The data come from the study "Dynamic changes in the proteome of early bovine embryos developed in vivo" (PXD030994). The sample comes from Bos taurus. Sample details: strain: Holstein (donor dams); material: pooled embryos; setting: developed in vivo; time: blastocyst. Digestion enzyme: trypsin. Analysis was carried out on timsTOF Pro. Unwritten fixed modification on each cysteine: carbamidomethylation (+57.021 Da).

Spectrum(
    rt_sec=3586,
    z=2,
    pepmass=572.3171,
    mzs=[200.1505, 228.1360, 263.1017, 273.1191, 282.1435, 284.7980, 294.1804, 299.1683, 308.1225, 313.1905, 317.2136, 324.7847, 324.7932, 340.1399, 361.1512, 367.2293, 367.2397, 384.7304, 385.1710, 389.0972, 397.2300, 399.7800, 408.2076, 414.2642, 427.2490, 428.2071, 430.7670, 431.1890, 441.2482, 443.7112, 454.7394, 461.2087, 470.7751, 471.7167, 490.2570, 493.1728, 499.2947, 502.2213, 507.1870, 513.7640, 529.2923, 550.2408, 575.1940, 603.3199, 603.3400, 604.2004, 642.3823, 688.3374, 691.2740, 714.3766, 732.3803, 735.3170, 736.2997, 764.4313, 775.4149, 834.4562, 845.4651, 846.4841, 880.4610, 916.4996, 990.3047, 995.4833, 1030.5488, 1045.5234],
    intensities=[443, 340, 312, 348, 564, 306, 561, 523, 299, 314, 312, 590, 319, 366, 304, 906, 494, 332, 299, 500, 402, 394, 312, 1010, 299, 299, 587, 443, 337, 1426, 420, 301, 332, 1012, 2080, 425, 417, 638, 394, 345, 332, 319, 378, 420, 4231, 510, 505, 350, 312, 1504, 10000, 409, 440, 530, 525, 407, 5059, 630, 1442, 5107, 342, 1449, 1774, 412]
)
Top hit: INAIEIISDR - very high, 99%
Modifications: none; Elemental formula: C49H86N14O17; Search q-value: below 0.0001; Source protein: Heterogeneous nuclear ribonucleoproteins A2/B1 (LOC538435, A0A3Q1NDV9); Residues: 146-155; Taxon: Bos taurus; Neutral mass: 1142.620 Da
Assignments:
ion	m/z
y2-NH3	273.1191
b3-NH3	282.1435
b3	299.1683
AIEI internal	427.2490
NAIE internal	428.2071
y4	490.2570
y5	603.3400
y6-H2O	714.3766
y6	732.3803
y7	845.4651
y8	916.4996
y9	1030.5488